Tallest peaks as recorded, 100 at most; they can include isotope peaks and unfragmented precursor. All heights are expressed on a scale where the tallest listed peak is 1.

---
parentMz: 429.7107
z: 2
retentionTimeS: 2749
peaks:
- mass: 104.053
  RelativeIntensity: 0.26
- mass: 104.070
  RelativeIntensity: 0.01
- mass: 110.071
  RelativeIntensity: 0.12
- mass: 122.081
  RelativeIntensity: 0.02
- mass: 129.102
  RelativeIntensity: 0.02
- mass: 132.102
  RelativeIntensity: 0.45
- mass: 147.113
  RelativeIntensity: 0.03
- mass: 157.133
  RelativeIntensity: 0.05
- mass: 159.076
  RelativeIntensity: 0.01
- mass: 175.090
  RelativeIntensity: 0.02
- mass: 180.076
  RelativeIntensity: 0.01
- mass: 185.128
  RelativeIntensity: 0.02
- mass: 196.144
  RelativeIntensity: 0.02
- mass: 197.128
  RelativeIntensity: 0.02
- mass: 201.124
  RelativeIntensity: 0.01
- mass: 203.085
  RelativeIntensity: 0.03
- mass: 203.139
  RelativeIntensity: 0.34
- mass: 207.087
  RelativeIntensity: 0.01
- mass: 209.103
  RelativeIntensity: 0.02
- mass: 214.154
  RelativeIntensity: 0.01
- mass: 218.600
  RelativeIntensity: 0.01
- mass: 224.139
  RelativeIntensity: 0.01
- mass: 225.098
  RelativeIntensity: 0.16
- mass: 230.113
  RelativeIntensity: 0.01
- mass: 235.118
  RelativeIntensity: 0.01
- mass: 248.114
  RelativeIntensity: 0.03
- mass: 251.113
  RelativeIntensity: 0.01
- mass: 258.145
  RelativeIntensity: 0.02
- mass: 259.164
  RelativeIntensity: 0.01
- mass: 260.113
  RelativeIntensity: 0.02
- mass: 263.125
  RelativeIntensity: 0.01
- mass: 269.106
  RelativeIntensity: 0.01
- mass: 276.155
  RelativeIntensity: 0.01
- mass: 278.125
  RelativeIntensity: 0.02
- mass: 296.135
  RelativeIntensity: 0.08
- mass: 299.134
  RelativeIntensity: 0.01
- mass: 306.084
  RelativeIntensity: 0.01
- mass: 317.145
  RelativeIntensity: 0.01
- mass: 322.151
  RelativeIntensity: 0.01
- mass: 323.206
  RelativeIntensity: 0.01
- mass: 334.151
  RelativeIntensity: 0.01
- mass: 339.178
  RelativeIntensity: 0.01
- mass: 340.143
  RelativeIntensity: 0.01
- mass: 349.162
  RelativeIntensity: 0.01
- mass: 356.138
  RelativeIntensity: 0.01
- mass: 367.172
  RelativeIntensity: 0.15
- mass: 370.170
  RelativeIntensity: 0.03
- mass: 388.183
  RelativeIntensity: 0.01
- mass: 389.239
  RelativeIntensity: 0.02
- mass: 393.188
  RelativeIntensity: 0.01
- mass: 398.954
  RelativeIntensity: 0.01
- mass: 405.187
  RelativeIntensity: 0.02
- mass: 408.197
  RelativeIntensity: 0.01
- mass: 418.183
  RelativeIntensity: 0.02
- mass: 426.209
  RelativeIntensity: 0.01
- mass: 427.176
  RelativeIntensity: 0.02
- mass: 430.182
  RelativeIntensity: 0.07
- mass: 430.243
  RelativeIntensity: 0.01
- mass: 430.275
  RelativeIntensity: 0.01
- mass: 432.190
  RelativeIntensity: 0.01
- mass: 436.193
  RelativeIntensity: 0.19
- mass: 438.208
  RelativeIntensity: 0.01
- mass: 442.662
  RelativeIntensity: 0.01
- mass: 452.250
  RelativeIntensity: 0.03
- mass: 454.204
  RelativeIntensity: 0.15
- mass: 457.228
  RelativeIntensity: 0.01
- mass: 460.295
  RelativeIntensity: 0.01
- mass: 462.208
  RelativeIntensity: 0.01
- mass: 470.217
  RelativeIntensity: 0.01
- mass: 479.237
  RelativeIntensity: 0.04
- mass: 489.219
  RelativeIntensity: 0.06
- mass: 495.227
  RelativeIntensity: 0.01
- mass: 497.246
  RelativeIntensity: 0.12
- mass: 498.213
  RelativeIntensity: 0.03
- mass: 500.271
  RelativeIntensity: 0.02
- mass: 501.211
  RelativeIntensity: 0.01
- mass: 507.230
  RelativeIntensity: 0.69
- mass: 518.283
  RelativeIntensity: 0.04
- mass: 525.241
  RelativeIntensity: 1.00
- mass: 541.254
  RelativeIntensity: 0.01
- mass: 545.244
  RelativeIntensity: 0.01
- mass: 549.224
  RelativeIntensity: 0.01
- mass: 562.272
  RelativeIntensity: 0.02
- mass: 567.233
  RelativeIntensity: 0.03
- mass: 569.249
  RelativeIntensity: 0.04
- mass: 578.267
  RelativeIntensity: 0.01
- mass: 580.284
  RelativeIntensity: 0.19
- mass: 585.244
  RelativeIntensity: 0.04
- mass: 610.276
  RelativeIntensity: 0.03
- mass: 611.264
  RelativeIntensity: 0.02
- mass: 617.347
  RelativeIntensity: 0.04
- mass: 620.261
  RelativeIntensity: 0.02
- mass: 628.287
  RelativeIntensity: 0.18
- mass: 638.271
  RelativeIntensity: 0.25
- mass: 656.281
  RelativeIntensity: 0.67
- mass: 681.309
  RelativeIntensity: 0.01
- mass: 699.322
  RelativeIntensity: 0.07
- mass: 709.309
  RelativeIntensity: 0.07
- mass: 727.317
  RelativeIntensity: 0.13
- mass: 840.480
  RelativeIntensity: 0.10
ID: HSAASAMAL (99%)
PTMs: none | Formula: C35H59N11O12S | Calculated mass: 857.4065 Da | Precursor mass error: +0.4 ppm | Bond coverage: 7 of 8 | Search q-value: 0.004 | Protein: Muscleblind-like protein 3 (MBNL3, Q9NUK0) | Organism: Homo sapiens | Precursor neutral mass: 857.407 Da | Order not fixed by the main ion series: H1-S2
Assigned peaks: y1 at 132.102; y2 at 203.139; b2 at 225.098; b3 at 296.135; b4 at 367.172; b5 at 454.204; b6 at 525.241; b6++ at 263.125; b7 at 656.281; b8 at 727.317; y2-H2O at 185.128; b2-H2O at 207.087; b3-H2O at 278.125; b4-H2O at 349.162; b5-H2O at 436.193; b5-H2O++ at 218.600; b6-H2O at 507.230; b7-H2O at 638.271; b8-H2O at 709.309; a4 at 339.178; a5 at 426.209; a6 at 497.246; a7 at 628.287; a8 at 699.322; int(SA) at 159.076; int(AM-CO) at 175.090; int(AM) at 203.085; int(SAA) at 230.113; int(SAAS) at 317.145; imm M at 104.053; imm H at 110.071

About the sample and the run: The sample was taken from Homo sapiens. The sample: strain: CD4.221 HLA-C*03:03 transfectant; material: B cell line cells; treatment: HIV-1 NL4-3 infection; extract: HLA class I-bound peptides (W6/32 immunoprecipitation). These peptides were analyzed without prior protease digestion. MS/MS acquired on Orbitrap Fusion Lumos.